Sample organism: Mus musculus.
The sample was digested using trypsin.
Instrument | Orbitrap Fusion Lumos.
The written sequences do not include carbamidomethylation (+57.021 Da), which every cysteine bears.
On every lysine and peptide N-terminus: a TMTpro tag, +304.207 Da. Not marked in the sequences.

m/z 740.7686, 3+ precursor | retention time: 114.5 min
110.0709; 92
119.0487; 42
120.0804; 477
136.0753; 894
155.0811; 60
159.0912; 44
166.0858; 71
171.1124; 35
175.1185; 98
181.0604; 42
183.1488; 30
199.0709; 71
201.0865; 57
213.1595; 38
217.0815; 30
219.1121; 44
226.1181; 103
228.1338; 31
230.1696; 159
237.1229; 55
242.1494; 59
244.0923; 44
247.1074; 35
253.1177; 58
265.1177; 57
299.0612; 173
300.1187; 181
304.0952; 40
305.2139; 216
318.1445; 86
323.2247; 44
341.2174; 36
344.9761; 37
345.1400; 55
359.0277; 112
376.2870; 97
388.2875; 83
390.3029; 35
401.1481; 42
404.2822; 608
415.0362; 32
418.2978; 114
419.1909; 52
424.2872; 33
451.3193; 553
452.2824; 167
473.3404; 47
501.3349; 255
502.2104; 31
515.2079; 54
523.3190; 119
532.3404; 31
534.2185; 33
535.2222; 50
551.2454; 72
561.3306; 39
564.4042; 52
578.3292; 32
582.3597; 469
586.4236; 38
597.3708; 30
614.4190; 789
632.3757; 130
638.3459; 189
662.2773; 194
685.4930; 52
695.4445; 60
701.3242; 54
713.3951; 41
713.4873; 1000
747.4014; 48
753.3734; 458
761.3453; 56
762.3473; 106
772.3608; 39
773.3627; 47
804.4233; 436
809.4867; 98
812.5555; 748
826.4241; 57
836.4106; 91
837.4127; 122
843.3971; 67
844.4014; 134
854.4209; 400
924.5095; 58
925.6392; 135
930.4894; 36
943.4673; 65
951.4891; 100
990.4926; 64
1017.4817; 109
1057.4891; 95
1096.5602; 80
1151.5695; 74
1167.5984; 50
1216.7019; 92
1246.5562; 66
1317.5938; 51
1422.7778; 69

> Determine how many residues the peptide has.
The peptide is 15 residues long.

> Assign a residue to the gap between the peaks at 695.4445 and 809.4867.
The spacing comes out at 114.0422. That corresponds to asparagine (N), residue mass 114.0429.

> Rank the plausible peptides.
PVLVVIQAGDDNLMK (confidence 0.95)

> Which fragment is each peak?
451.3193 y1; 582.3597 y2; 695.4445 y3; 809.4867 y4; 924.5095 y5; 1096.5602 y7; 1167.5984 y8; 501.3349 b2; 614.4190 b3; 713.4873 b4; 812.5555 b5; 925.6392 b6; 473.3404 a2; 586.4236 a3; 685.4930 a4; 244.0923 internal-AGD; 341.2174 internal-VIQ; 305.2139 intact tag

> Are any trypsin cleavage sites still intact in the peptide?
There are none.

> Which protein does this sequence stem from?
Monofunctional C1-tetrahydrofolate synthase, mitochondrial (Mthfd1l, Q3V3R1), residues 97 to 111.

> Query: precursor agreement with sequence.
Expected m/z 740.7688; deviation -0.2 ppm.